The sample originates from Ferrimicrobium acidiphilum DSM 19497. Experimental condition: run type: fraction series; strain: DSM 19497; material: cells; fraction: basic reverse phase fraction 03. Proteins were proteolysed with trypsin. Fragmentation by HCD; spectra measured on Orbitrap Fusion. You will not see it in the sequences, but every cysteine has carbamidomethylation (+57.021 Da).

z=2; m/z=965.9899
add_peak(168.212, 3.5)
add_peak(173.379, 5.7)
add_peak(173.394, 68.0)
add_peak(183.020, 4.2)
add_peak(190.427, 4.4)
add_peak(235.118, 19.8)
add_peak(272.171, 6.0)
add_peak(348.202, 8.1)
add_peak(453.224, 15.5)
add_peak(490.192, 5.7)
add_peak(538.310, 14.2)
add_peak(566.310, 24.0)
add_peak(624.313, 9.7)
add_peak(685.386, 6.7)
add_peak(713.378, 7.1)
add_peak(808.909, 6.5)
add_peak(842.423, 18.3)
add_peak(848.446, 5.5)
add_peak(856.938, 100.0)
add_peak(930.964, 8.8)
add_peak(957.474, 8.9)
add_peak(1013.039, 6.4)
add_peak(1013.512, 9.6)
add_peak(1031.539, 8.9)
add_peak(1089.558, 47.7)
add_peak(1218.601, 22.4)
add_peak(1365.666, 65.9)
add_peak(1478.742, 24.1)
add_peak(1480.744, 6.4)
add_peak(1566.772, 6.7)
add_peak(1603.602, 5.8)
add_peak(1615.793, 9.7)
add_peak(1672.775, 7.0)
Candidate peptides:
1. AFPHIFQ(deam)PLSAMNSQ(deam)IK | 0.55
2. AFPHIFQ(deam)PLSAMN(deam)SQIK | 0.35
The doubt is over which residue is modified.
Observed mass: 1929.965 Da
Interpreted peaks (first sequence): int PH = 235.118 | int PHI = 348.202 | b4 = 453.224 | a5 = 538.310 | b5 = 566.310 | int PHIFQ(deam) = 624.313 | a6 = 685.386 | b6 = 713.378 | b7 = 842.423 | y15 2+ = 856.938 | p-NH3 2+ = 957.474 | y10 = 1089.558 | y11 = 1218.601 | y12 = 1365.666 | y13 = 1478.742 | y14 = 1615.793